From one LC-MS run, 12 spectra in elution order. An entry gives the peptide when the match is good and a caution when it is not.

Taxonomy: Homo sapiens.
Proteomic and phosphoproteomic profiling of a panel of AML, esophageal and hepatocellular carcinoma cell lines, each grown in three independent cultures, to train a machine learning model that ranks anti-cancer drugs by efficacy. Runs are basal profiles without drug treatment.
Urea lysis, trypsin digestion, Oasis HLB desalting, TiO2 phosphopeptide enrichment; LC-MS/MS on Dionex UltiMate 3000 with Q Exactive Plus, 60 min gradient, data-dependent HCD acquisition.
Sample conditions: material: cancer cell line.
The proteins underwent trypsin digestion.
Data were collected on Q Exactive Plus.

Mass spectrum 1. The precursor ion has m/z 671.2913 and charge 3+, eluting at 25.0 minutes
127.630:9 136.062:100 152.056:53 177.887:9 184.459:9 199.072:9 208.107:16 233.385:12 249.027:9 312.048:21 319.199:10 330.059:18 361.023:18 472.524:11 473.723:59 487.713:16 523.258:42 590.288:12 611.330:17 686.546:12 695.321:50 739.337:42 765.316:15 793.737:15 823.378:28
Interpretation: DTASHVQSS(+79.97)PVQSDSSTAK (50%) / DTASHVQS(+79.97)SPVQSDSSTAK (5%) / anything else (45%)
Peak labels under the best match:
319.20,y3
695.32,y7
823.38,y8
739.34,b7
590.29,y6-18
199.07,b2-18

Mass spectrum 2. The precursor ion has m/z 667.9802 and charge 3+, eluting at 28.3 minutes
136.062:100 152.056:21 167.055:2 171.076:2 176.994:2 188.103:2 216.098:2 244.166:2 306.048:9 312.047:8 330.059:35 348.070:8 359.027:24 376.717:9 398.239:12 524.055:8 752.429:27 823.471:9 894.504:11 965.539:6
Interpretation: QSSGPSSS(+79.97)PAAAAAPEKPGPK (55%) / QSSGPSS(+79.97)SPAAAAAPEKPGPK (10%) / QSS(+79.97)GPSSSPAAAAAPEKPGPK (10%) / QSSGPS(+79.97)SSPAAAAAPEKPGPK (10%)
Peak labels under the best match:
244.17,y2
398.24,y4
752.43,y7
376.72,y7^2+
823.47,y8
894.50,y9
965.54,y10
216.10,b2
188.10,a2

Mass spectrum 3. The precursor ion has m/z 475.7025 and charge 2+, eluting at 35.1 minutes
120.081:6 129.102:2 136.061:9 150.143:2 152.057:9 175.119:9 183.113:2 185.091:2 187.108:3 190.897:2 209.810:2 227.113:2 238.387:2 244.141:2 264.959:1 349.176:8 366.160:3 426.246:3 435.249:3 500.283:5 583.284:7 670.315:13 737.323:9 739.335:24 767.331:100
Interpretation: LS(+79.97)SSFSSR (99%)
Order not fixed by the main ion series: L1-S2, S4-F5
Peak labels:
175.12,y1
349.18,y3
583.28,y5
670.32,y6
244.14,y2-18
739.34,y7-98
183.11,b2-98
120.08,F immonium

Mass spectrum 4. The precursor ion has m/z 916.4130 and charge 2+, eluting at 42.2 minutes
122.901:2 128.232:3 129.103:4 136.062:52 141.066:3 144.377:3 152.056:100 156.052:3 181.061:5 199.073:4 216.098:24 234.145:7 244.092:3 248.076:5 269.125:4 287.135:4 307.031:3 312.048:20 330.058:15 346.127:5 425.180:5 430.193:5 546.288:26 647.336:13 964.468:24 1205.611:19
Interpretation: SQANGAGALSYVS(+79.97)PNTSK (80%) / SQANGAGALS(+79.97)YVSPNTSK (10%)
Peak labels under the best match:
234.15,y2
546.29,y5
216.10,b2
287.14,b3
129.10,y1-18
964.47,y9-98
1205.61,y12-98
199.07,b2-17
269.13,b3-18

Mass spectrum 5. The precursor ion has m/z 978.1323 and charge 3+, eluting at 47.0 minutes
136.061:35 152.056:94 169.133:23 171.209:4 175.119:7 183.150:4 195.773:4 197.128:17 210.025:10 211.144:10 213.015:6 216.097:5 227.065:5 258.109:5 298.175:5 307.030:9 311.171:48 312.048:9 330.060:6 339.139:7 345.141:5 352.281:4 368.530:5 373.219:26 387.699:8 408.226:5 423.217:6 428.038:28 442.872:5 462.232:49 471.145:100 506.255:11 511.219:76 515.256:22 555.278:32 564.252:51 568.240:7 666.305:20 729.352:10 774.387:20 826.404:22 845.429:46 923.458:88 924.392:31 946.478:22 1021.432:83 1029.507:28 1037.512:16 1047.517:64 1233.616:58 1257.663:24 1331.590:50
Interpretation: HGGSPQPLATTPLSQEPVNPPSEAS(+79.97)PTR (90%) / HGGSPQPLATTPLSQEPVNPPS(+79.97)EASPTR (10%)
Order not fixed by the main ion series: H1-S4, P5-Q6, P7-L8, P12-L13, S14-E16, P17-V18, P21-S25, P26-T27
Peak labels under the best match:
175.12,y1
373.22,y3
924.39,y8
1021.43,y9
511.22,y9^2+
568.24,y10^2+
1331.59,y12
666.31,y12^2+
339.14,b4
564.25,b6
774.39,b8
387.70,b8^2+
845.43,b9
423.22,b9^2+
946.48,b10
1047.52,b11
1257.66,b13
729.35,y7-98
826.40,y8-98
923.46,y9-98
462.23,y9-98^2+
1037.51,y10-98
1233.62,y12-98
1029.51,b11-18
515.26,b11-18^2+
169.13,internal-PV-28
183.15,internal-PL-28
197.13,internal-PV
211.14,internal-PL
216.10,internal-SQ
258.11,internal-QE
298.18,internal-PLS
311.17,internal-PVN
345.14,internal-SQE
408.23,internal-PVNP
555.28,internal-PLSQE

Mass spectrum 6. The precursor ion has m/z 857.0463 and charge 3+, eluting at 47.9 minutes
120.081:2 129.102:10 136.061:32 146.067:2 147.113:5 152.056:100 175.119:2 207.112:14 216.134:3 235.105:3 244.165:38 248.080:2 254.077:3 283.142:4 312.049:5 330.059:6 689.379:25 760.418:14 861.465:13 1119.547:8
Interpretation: SFS(+79.97)KEELM(+15.99)SSDLEETAGSTSIPK (30%) / SFSKEELM(+15.99)SS(+79.97)DLEETAGSTSIPK (30%) / SFSKEELM(+15.99)S(+79.97)SDLEETAGSTSIPK (25%) / anything else (15%)
Peak labels under the best match:
147.11,y1
244.17,y2
689.38,y7
760.42,y8
861.47,y9
1119.55,y11
235.11,b2
129.10,y1-18
207.11,a2
120.08,F immonium

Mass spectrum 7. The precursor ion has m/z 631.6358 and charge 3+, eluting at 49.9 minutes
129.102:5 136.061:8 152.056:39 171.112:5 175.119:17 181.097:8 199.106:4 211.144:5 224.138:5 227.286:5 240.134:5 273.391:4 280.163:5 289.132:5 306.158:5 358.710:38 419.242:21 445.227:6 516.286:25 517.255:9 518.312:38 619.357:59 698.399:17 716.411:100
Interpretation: GSLQAHDTS(+79.97)SLPTVIMR (30%) / GSLQAHDTSS(+79.97)LPTVIMR (25%) / GSLQAHDT(+79.97)SSLPTVIMR (15%) / GS(+79.97)LQAHDTSSLPTVIMR (15%)
Peak labels under the best match:
175.12,y1
306.16,y2
419.24,y3
518.31,y4
619.36,y5
716.41,y6
358.71,y6^2+
289.13,y2-17
698.40,y6-18
240.13,b3-18
171.11,internal-PT-28
181.10,internal-PT-18
199.11,internal-PT
211.14,internal-LP

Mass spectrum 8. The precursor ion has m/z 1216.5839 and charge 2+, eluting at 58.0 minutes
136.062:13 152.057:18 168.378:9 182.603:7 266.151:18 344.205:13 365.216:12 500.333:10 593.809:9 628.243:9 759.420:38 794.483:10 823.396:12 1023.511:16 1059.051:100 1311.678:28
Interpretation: TDPPAVNGASLGPS(+79.97)ISEPDLTSVK (30%) / TDPPAVNGASLGPSIS(+79.97)EPDLTSVK (30%) / anything else (40%)
Peak labels under the best match:
759.42,y7
823.40,b9
1023.51,b11
1311.68,y13-98
266.15,internal-PPA
365.22,internal-PPAV

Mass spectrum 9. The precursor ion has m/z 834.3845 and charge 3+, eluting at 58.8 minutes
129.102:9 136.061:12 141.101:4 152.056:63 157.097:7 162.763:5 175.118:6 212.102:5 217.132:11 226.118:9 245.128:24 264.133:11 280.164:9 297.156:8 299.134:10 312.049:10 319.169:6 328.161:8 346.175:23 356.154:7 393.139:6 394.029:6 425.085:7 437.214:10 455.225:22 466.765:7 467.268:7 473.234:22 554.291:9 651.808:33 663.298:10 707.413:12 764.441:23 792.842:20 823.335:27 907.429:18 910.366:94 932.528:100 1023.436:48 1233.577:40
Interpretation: GVSASAVPFTPSS(+79.97)PLLSC(+57.02)SQEGSR (85%) / anything else (15%)
Order not fixed by the main ion series: G1-V2, S3-A6, V7-T10, P11-S13, P14-L15, S19-E21, G22-S23
Peak labels:
175.12,y1
319.17,y3
663.30,y6
823.34,y7
910.37,y8
1023.44,y9
1233.58,y11
792.84,y14^2+
157.10,b2
473.23,b6
245.13,y2-17
651.81,y12-98^2+
226.12,b3-18
297.16,b4-18
455.23,b6-18
554.29,b7-18
129.10,a2
346.18,internal-PFT

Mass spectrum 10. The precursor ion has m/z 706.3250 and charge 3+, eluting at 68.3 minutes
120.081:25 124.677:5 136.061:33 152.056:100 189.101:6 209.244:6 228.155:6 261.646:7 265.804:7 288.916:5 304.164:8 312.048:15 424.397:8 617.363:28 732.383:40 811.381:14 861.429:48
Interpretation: ERPVS(+79.97)EMFSLEDSIIER (60%) / ERPVSEMFS(+79.97)LEDSIIER (30%)
Peak labels under the best match:
304.16,y2
617.36,y5
732.38,y6
861.43,y7
811.38,b7-98
120.08,F immonium

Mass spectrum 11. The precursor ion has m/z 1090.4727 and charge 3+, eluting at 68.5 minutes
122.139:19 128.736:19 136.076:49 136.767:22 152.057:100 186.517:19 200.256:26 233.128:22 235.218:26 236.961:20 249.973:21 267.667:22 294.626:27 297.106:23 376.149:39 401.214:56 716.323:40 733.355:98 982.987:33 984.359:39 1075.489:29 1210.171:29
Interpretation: FASAENIPDLPYDYSSSLESVADETS(+79.97)PER (55%) / FASAENIPDLPYDYSSSLESVADET(+79.97)SPER (5%) / anything else (40%)
Peak labels under the best match:
401.21,y3
984.36,y8
733.36,b7
716.32,b7-17
376.15,internal-PYD
136.08,Y immonium

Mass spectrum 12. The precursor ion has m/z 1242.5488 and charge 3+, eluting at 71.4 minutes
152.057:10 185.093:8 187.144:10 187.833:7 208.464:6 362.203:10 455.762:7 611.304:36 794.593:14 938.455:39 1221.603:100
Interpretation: TLDSDIS(+79.97)C(+57.02)PLLESDLAYSDDDVPSVYENGLSQK (10%) / TLDS(+79.97)DISC(+57.02)PLLESDLAYSDDDVPSVYENGLSQK (10%) / TLDSDISC(+57.02)PLLESDLAY(+79.97)SDDDVPSVYENGLSQK (10%) / TLDSDISC(+57.02)PLLESDLAYS(+79.97)DDDVPSVYENGLSQK (10%) / anything else (60%)
Peak labels under the best match:
362.20,y3
938.46,y8
1221.60,y11
611.30,y11^2+
187.14,a2
185.09,internal-PS